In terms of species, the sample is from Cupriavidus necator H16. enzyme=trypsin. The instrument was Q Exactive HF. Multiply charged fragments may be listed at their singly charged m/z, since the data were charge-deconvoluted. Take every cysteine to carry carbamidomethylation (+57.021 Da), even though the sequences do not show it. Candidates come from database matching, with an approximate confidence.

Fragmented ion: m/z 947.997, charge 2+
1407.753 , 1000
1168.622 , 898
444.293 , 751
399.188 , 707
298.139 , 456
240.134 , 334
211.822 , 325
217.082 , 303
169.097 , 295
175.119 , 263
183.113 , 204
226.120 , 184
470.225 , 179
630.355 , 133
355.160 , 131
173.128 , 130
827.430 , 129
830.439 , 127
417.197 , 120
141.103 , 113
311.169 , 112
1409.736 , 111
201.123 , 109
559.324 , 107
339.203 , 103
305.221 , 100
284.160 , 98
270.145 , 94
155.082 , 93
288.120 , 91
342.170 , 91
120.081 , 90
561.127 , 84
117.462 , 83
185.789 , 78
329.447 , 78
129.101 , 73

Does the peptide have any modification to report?
Yes, this peptide has deamidation on N15.

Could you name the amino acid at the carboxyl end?
Arginine (R).

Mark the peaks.
ion	m/z
int(AP-CO)	141.103
int(AP)	169.097
int(TV-CO)	173.128
y1+	175.119
int(TV-H2O)	183.113
int(TV)	201.123
b2+	217.082
int(PQ)	226.120
int(APA)	240.134
int(TAP)	270.145
b3-H2O+	298.139
int(APAA)	311.169
int(PQL)	339.203
b4-H2O+	399.188
b4+	417.197
y4+	444.293
b5-H2O+	470.225
y5+	559.324
y6+	630.355
y8+	830.439
y11+	1168.622
y14+	1407.753

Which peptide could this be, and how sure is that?
DTVTAPAAPQLAEAN[+0.9840]GIVR (prob. 0.99)